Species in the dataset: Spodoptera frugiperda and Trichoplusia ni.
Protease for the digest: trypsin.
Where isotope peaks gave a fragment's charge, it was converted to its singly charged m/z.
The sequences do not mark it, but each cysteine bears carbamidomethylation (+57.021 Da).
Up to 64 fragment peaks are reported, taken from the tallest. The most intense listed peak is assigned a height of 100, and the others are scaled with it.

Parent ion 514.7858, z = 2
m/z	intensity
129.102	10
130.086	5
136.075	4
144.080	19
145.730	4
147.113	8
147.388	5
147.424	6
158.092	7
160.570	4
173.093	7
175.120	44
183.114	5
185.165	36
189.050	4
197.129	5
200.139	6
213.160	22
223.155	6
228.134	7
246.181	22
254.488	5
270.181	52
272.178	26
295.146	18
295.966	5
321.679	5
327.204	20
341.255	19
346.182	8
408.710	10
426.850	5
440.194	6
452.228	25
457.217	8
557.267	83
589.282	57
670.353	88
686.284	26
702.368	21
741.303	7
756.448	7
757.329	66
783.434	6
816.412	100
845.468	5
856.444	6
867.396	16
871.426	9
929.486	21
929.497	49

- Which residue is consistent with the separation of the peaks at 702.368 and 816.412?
  A residue mass of 114.043, that of asparagine (N), matches the observed gap of 114.044.

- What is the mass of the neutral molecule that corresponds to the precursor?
  1027.557 Da, from (m/z − 1.00728) × 2.

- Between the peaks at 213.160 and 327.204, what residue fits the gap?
  The separation is 114.044, consistent with asparagine (N) at residue mass 114.043.

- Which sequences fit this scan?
  VLNLHYNR - 99%

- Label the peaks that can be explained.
  136.08 imm Y
158.09 y1-NH3
175.12 y1
185.17 a2
200.14 internal LN-CO
213.16 b2
228.13 internal LN
295.15 y4^2
327.20 b3
408.71 y6^2
452.23 y3
589.28 y4
702.37 y5
816.41 y6
929.50 y7